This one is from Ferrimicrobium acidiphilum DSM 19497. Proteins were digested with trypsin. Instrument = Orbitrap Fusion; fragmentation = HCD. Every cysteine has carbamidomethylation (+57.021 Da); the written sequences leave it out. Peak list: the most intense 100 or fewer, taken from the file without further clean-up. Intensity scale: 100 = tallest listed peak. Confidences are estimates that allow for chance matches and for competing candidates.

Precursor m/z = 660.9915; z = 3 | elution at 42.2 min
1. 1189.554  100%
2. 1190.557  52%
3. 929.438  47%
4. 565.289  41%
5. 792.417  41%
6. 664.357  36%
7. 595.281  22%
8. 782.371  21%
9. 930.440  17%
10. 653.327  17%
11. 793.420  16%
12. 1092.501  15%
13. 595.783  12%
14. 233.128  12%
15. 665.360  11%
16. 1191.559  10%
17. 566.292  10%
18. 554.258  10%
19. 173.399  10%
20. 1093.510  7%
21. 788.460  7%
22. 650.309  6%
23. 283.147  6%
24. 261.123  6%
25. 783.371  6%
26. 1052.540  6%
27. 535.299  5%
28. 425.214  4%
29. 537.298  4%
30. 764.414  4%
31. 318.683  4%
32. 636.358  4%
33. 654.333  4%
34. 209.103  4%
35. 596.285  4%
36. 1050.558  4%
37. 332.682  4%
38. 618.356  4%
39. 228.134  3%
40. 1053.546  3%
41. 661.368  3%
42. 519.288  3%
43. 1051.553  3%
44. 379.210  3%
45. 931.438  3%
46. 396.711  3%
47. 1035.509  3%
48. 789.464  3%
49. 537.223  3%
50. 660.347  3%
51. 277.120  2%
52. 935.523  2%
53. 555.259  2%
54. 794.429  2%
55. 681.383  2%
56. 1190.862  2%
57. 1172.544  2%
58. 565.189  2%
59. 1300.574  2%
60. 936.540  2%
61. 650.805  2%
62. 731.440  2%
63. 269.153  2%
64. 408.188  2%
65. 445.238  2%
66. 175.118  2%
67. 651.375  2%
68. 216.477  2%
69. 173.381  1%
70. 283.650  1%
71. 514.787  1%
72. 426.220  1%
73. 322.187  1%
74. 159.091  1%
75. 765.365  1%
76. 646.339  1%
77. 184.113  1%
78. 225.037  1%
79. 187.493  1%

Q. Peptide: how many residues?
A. Number of residues: 16.

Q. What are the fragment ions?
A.
159.091: W immonium
175.118: y1
209.103: b2
228.134: internal VQ
233.128: internal PY-28
261.123: internal PY
277.120: internal FE
283.147: b5(2+)
283.650: b5(2+) isotope
322.187: b3
332.682: b6(2+)
379.210: b4
396.711: b7(2+)
408.188: y3-17
425.214: y3
426.220: y3 isotope
445.238: b8(2+)
554.258: y4
555.259: y4 isotope
565.289: b5
566.292: b5 isotope
595.281: y9(2+)
595.783: y9(2+) isotope
596.285: y9(2+) 2nd isotope
636.358: a6
650.309: y10-18(2+)
650.805: y10-18(2+) isotope
653.327: y5
654.333: y5 isotope
664.357: b6
665.360: b6 isotope
782.371: y6
783.371: y6 isotope
792.417: b7
793.420: b7 isotope
794.429: b7 2nd isotope
929.438: y7
930.440: y7 isotope
931.438: y7 2nd isotope
1035.509: b9-17
1052.540: b9
1053.546: b9 isotope
1092.501: y8
1093.510: y8 isotope
1189.554: y9
1190.557: y9 isotope
1191.559: y9 2nd isotope

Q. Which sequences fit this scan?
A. HALGWVQPYFEVESYR
Probability: 99%
Other candidates: none close

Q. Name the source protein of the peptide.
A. Citramalate synthase (leuA2, A0A0D8FW24), residues 347 to 362.

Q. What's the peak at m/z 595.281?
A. For m/z 595.281, the assignment is y9(2+): the last 9 residues (PYFEVESYR), charge 2+.